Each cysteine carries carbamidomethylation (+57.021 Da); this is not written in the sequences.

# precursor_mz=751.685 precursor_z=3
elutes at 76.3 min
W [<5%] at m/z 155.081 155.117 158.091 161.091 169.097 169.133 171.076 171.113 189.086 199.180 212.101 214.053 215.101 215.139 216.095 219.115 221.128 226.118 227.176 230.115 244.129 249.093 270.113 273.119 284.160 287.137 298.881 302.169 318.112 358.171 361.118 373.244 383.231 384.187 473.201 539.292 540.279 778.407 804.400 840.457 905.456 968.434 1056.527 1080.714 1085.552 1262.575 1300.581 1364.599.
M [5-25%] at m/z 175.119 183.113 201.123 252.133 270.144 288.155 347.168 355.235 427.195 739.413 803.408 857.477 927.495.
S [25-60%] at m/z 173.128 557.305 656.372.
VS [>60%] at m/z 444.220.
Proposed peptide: VTSIMNDKDEESTM(ox)VLPGDR
Est. probability: 99%
Modified residues: oxidation on M14 | Formula: C91H153N25O37S2 | Monoisotopic mass: 2252.0301 Da | Explained intensity: 81% | Backbone bonds with an ion: 9 of 19 | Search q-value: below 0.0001 | Protein's organism: Glycine max | Stretches of unproven order: V1-T2, I4-K8, D9-T13, G18-D19
Explained peaks: 175.119 -> y1 +R, 347.168 -> y3 +GD, 444.220 -> y4 +P, 557.305 -> y5 +L, 656.372 -> y6 +V, 803.408 -> y7 +M(ox), 1364.599 -> y12, 201.123 -> b2 +VT, 288.155 -> b3 +S, 158.091 -> y1-NH3, 273.119 -> y2-NH3, 427.195 -> y4-NH3, 539.292 -> y5-H2O, 540.279 -> y5-NH3, 739.413 -> y7-CH4SO, 840.457 -> y8-CH4SO, 927.495 -> y9-CH4SO, 1056.527 -> y10-CH4SO, 183.113 -> b2-H2O, 270.144 -> b3-H2O, 383.231 -> b4-H2O, 173.128 -> a2, 155.081 -> int. PG, 161.091 -> int. TS-CO, 171.076 -> int. TS-H2O, 189.086 -> int. TS, 244.129 -> int. DK, 284.160 -> int. TSI-H2O, 302.169 -> int. TSI, 358.171 -> int. NDK, 361.118 -> int. MND, 473.201 -> int. NDKD

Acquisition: Derived from Glycine max. Conditions of this sample: material: leaf; setting: growth chamber, vermiculite; time: 28 days after planting. The protease here was trypsin. Measured on Q Exactive HF.